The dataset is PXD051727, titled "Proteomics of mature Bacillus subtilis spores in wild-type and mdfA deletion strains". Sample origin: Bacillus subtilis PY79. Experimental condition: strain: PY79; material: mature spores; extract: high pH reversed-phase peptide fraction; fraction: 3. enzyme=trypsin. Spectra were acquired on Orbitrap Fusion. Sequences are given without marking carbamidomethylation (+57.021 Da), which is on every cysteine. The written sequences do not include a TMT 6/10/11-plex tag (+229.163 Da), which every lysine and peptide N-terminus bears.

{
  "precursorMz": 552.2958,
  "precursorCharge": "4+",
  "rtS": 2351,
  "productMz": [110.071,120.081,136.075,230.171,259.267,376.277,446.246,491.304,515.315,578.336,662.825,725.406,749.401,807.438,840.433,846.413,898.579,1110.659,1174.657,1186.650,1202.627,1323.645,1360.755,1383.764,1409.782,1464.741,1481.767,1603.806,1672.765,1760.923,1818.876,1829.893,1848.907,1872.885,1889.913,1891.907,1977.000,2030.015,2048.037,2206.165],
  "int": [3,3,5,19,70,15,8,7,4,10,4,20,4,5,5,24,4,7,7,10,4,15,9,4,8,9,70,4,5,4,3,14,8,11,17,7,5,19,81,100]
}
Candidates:
#1 TDREDKYDFSDK [secure]
PTMs: only the fixed ones
Calculated monoisotopic mass: 2205.1522 Da
Mass error: +0.9 ppm
Intensity explained: 50%
Cleavages seen: 7 of 11
Organism: Bacillus subtilis
Precursor neutral mass: 2205.154 Da
Ion assignments: 120.081 immonium F | 136.075 immonium Y | 230.171 intact tag | 376.277 y1 | 446.246 b2 | 491.304 y2 | 578.336 y3 | 725.406 y4 | 840.433 y5 | 846.413 b5 | 1186.650 b6-17 | 1360.755 y7 | 1464.741 b8-17 | 1481.767 b8 | 1760.923 y10 | 2206.165 parent